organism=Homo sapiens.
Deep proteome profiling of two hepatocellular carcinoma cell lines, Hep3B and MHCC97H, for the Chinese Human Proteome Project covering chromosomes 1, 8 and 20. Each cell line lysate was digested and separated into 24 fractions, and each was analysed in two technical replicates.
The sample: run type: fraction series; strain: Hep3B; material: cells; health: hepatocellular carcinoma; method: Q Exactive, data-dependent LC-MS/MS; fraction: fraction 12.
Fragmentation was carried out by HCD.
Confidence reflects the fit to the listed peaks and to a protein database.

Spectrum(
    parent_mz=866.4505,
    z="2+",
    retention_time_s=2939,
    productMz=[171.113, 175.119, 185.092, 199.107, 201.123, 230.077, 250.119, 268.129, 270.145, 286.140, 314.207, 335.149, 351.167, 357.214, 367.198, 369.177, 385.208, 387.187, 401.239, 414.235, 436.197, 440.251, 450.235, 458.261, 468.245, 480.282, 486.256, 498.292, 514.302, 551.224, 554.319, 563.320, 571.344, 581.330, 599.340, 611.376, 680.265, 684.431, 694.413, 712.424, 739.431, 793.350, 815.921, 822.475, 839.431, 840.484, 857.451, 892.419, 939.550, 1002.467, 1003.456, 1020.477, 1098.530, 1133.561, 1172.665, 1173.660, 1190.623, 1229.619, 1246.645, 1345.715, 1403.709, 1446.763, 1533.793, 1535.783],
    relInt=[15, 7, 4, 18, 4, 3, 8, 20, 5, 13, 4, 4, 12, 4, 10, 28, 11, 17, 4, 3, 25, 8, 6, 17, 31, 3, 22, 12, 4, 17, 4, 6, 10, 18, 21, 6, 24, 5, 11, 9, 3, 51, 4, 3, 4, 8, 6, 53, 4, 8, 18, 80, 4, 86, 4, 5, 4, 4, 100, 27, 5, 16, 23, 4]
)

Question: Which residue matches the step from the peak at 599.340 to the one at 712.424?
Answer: Observed difference: 113.084. Matching residue: leucine or isoleucine (L/I). Residue mass: 113.084.

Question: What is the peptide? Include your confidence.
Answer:
* TPSTVLLQVLEDTC[Carbamidomethyl]R (99%)

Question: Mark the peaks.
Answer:
- 175.119: y1
- 335.149: y2
- 436.197: y3
- 551.224: y4
- 680.265: y5
- 793.350: y6
- 892.419: y7
- 1020.477: y8
- 1133.561: y9
- 1246.645: y10
- 1345.715: y11
- 1446.763: y12
- 1533.793: y13
- 815.921: y14²⁺
- 199.107: b2
- 286.140: b3
- 387.187: b4
- 486.256: b5
- 599.340: b6
- 712.424: b7
- 840.484: b8
- 939.550: b9
- 1002.467: y8-H2O
- 1003.456: y8-NH3
- 1229.619: y10-NH3
- 268.129: b3-H2O
- 369.177: b4-H2O
- 468.245: b5-H2O
- 581.330: b6-H2O
- 694.413: b7-H2O
- 822.475: b8-H2O
- 171.113: a2
- 458.261: a5
- 571.344: a6
- 684.431: a7
- 857.451: precursor-H2O²⁺
- 185.092: internal PS
- 201.123: internal TV
- 314.207: internal TVL
- 385.208: internal PSTV
- 401.239: internal STVL
- 498.292: internal PSTVL
- 611.376: internal PSTVLL